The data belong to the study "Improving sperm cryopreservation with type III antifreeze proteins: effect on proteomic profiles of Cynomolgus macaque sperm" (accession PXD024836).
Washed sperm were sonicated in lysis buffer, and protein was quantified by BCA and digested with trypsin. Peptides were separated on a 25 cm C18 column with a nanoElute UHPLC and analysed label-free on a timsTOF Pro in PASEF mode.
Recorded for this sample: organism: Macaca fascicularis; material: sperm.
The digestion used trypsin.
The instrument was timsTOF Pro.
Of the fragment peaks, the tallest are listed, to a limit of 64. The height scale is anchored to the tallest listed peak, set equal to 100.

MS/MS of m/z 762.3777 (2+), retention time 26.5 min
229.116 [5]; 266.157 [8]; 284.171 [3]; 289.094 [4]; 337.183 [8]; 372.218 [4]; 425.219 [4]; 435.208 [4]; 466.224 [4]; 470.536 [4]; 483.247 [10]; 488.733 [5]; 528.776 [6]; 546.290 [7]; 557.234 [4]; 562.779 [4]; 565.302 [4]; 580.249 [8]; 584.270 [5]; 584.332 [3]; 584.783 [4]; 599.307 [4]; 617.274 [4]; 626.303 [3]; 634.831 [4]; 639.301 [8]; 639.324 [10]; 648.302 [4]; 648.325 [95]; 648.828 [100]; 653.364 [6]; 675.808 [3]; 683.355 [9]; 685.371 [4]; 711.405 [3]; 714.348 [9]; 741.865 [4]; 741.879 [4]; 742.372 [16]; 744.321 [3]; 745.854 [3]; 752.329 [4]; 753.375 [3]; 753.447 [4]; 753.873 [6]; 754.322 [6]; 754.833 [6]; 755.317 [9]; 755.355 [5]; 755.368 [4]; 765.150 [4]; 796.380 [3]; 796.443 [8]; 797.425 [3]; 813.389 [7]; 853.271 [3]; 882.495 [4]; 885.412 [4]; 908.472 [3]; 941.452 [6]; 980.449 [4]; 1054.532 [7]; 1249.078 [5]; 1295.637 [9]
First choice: DLPGSLQC[Carbamidomethyl]QLQHK
P(correct): 0.99
PTMs: carbamidomethylation on C8; Molecular formula: C64H106N20O21S; Calculated monoisotopic mass: 1522.7562 Da; Precursor mass error: -10.1 ppm; Bonds covered: 6 of 12; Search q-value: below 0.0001; Measured neutral mass: 1522.741 Da
Annotation:
- 229.12: b2
- 266.16: y2-H2O
- 284.17: y2
- 483.25: PGSLQ internal
- 562.78: y9-NH3(2+)
- 565.30: b6-H2O
- 639.32: y11-H2O(2+)
- 648.33: y11(2+)
- 648.83: y11(2+)+i
- 653.36: y5
- 753.38: parent-H2O(2+)
- 753.87: parent-NH3(2+)
- 796.38: y6-NH3
- 813.39: y6
- 941.45: y7
- 1054.53: y8
- 1295.64: y11